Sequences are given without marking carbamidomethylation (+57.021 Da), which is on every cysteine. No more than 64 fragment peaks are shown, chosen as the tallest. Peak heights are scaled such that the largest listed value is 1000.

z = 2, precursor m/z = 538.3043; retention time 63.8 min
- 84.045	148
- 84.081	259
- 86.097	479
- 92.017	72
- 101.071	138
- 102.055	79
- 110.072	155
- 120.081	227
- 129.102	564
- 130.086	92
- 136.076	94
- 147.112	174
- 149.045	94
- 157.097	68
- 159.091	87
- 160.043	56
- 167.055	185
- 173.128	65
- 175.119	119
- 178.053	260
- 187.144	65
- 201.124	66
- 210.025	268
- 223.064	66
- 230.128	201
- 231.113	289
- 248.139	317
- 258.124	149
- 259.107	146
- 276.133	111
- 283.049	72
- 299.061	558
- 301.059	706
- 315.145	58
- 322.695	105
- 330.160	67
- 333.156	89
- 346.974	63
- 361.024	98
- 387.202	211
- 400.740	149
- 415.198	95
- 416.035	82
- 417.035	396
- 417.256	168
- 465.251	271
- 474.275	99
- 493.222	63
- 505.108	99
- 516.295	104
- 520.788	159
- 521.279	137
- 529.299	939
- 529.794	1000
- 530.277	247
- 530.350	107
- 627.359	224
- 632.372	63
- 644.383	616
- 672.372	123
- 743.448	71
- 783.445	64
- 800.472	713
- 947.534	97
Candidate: QFGVNLNRK
Posterior probability: 99%
Elemental formula: C47H78N16O13 | Mass error: +0.6 ppm | Protein's organism: Drosophila melanogaster | Neutral mass: 1074.594 Da
Peak identities: imm Q-NH3 84.045 | imm K-NH3 84.081 | imm L/I 86.097 | a1 101.071 | imm F 120.081 | y1-H2O 129.102 | y1-NH3 130.086 | y1 147.112 | internal GV 157.097 | a2 248.139 | b2-H2O 258.124 | b2-NH3 259.107 | b2 276.133 | b3-H2O 315.145 | y5(2+) 322.695 | b3 333.156 | y7(2+) 400.740 | b4-NH3 415.198 | y3 417.256 | b8(2+) 465.251 | y8(2+) 474.275 | p-H2O(2+) 529.299 | p-NH3(2+) 529.794 | y5-NH3 627.359 | y5 644.383 | y6 743.448 | y7-NH3 783.445 | y7 800.472 | y8 947.534

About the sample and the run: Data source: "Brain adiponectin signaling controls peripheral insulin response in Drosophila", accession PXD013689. Derived from Drosophila melanogaster. Sample conditions: material: whole larvae lysate; extract: anti-Myc immunoprecipitation. Protease used: trypsin. Acquired on Q Exactive.